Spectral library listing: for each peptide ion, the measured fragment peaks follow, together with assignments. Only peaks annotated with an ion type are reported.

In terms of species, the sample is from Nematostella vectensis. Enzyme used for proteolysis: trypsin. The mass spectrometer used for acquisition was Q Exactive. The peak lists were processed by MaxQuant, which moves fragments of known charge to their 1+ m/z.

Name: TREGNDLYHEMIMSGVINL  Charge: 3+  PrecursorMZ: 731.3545
172.071: 5 <int(GN)>
228.134: 22 <y2-H2O>
229.118: 19 <y2-NH3>
246.145: 16 <y2>
949.428: 10 <b8>
1086.495: 19 <b9>
1215.538: 73 <b10>
1346.578: 100 <b11>
1431.663: 20 <a12>
1459.662: 74 <b12>
1590.701: 31 <b13>
1659.726: 21 <b14-H2O>
1677.728: 10 <b14>
1716.744: 74 <b15-H2O>
1734.753: 73 <b15>
1805.831: 31 <a16>
1833.819: 37 <b16>
How sure: secure